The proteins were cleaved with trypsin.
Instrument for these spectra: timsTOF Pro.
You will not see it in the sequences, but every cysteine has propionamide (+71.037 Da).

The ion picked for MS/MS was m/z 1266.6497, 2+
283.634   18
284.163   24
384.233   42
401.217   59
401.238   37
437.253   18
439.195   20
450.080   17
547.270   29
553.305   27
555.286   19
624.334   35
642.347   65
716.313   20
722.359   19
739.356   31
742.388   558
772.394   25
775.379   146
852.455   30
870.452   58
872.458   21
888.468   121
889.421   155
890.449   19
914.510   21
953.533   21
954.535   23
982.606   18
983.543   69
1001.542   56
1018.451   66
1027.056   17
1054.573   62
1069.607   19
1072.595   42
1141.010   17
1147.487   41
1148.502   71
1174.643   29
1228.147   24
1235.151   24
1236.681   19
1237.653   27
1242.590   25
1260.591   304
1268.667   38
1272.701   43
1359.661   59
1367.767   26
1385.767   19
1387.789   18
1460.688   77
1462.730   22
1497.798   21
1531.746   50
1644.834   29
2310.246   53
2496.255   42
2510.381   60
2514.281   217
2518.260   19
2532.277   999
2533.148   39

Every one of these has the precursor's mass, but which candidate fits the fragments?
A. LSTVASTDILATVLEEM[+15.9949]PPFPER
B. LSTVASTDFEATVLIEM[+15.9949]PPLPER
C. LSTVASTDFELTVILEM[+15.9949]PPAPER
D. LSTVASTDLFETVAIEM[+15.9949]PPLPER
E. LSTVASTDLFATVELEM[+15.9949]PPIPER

A - LSTVASTDILATVLEEM[+15.9949]PPFPER. Matched ions (b and y): 17 for A, 3 for B, 3 for C, 5 for D and 5 for E.

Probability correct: 0.99
What each peak is: y3 (401.217); y6 (742.388); y7 (889.421); y8 (1018.451); y9 (1147.487); y10 (1260.591); y11 (1359.661); y12 (1460.688); y13 (1531.746); y14 (1644.834); b4 (401.238); b8 (775.379); b9 (888.468); b10 (1001.542); b11 (1072.595); b13 (1272.701); b14 (1385.767); y10-H2O (1242.590); y12-NH3^2 (722.359); b3-H2O (284.163); b7-H2O (642.347); b9-H2O (870.452); b10-H2O (983.543); b11-H2O (1054.573); b14-H2O (1367.767); precursor (2532.277)